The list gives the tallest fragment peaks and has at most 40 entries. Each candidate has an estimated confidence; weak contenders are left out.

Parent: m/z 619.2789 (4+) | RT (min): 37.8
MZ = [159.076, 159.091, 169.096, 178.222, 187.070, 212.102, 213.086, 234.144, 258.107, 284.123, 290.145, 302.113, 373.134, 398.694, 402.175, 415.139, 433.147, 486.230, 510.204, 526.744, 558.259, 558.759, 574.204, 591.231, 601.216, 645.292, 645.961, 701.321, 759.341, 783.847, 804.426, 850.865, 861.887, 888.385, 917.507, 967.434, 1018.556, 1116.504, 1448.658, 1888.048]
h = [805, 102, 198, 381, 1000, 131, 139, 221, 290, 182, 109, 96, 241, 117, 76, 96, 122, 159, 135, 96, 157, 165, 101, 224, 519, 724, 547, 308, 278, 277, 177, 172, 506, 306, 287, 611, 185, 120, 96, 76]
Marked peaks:
mz,ion
234.144,y2+
486.230,y4+
759.341,y7+
888.385,y8+
861.887,y16++
967.434,y18++
645.292,y18+++
701.321,y20+++
187.070,b2+
258.107,b3+
373.134,b4+
159.076,a2+
169.096,internal PA
212.102,internal PN
213.086,internal DP
284.123,internal ADP
What it could be:
1. DAADPAPNPHATAEEVEAAMHDSK: probable
PTMs: none; Chemical formula: C102H156N30O40S; Calculated monoisotopic mass: 2473.0816 Da; Mass error: +2.0 ppm; Matched intensity: 58%; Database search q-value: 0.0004

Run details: The sample was taken from Mycolicibacterium smegmatis. Sample conditions: material: cells; genotype: CarD-FLAG; treatment: anhydrotetracycline induction; dose: 1 ng/mL anhydrotetracycline; time: exponential phase (6 h); medium: Middlebrook 7H9 with 0.2% glycerol and 0.05% Tween 80; extract: anti-FLAG immunoprecipitation eluate. The protease here was trypsin. Precursors were fragmented using HCD; instrument: Orbitrap Fusion Lumos.